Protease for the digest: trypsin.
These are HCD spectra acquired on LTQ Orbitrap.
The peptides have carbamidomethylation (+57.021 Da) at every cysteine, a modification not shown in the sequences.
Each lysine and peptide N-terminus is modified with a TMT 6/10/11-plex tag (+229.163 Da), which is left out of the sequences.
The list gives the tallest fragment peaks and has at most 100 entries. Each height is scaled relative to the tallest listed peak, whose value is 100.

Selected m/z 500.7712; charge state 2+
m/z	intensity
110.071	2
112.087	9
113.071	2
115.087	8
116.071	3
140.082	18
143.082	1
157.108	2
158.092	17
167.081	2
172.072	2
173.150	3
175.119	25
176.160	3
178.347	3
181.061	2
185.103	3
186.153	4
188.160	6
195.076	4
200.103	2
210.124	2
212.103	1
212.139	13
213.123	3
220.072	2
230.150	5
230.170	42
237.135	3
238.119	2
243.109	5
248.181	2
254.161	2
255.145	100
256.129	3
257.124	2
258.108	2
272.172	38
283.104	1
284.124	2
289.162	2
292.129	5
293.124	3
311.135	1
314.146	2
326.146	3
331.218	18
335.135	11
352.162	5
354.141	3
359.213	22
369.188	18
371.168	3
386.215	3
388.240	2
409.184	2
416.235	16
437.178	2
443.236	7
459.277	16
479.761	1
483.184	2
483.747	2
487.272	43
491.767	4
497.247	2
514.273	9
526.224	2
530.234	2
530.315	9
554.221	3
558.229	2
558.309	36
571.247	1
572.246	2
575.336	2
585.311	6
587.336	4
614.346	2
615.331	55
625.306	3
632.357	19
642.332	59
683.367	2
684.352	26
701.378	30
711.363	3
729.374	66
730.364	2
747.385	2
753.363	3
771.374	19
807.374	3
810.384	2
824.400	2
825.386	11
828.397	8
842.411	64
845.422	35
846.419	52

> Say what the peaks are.
imm. R-NH3 (112.09); internal AA-CO (115.09); internal AA (143.08); y1-H2O (157.11); y1-NH3 (158.09); internal GN (172.07); y1 (175.12); internal GAA (200.10); internal NP (212.10); tag ion (230.17); internal AGN (243.11); y2-H2O (254.16); y2-NH3 (255.15); internal GAAG (257.12); y2 (272.17); internal AAGN (314.15); a1 (331.22); b1 (359.21); y3-NH3 (369.19); y3 (386.22); a2 (388.24); b2 (416.24); y4 (443.24); a3 (459.28); b3 (487.27); precursor-H2O 2+ (491.77); y5-NH3 (497.25); y5 (514.27); a4 (530.32); b4 (558.31); y6 (585.31); a5 (587.34); b5 (615.33); y7-NH3 (625.31); y7 (642.33); a6 (701.38); b6-H2O (711.36); b6 (729.37)

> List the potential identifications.
EGAAGNPR
Confidence: 99%

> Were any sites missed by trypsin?
No missed sites.

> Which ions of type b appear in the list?
b1, b2, b3, b4, b5 and b6.

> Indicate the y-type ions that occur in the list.
y1, y2, y3, y4, y5, y6 and y7.

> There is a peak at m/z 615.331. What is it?
m/z: 615.331 | Ion: b5 | Description: the first 5 residues (EGAAG), charge 1+